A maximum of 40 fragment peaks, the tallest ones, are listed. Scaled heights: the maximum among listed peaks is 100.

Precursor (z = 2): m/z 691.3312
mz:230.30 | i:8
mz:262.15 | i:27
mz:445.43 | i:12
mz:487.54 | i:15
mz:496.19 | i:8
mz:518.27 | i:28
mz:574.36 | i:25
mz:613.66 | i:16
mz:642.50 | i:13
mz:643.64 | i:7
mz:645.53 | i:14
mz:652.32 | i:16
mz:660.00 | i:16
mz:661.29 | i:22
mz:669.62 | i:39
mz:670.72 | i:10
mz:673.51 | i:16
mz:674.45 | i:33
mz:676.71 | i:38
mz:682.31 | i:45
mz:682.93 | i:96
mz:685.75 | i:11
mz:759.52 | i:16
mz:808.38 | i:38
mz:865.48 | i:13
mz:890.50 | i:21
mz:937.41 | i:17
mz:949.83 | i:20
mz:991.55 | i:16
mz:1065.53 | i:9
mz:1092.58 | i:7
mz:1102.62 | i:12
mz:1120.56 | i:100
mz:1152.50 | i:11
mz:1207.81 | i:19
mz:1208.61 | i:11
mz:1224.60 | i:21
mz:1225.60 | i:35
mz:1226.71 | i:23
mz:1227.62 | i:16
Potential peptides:
- (tmt)-SQEANMTESR	high, 99%
PTMs: a TMT 6/10/11-plex tag on the N-terminus | Monoisotopic mass: 1380.6506 Da | Precursor mass error: -2.0 ppm | Intensity explained: 39% | Cleavages seen: 8 of 9 | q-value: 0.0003 | Protein's organism: Homo sapiens | Measured neutral mass: 1380.648 Da
Labelled peaks: 262.15 [y2] | 808.38 [y7] | 937.41 [y8] | 1065.53 [y9] | 445.43 [b2] | 574.36 [b3] | 645.53 [b4] | 759.52 [b5] | 890.50 [b6] | 991.55 [b7] | 1120.56 [b8] | 1102.62 [b8-H2O] | 1092.58 [a8] | 682.31 [p-H2O^2]

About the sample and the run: Sample species: Homo sapiens. Protein digestion was performed with trypsin. Peptides were fragmented with CID and the spectra were recorded on Orbitrap Fusion Lumos. Low-resolution MS/MS; allow 0.5 m/z on fragment masses.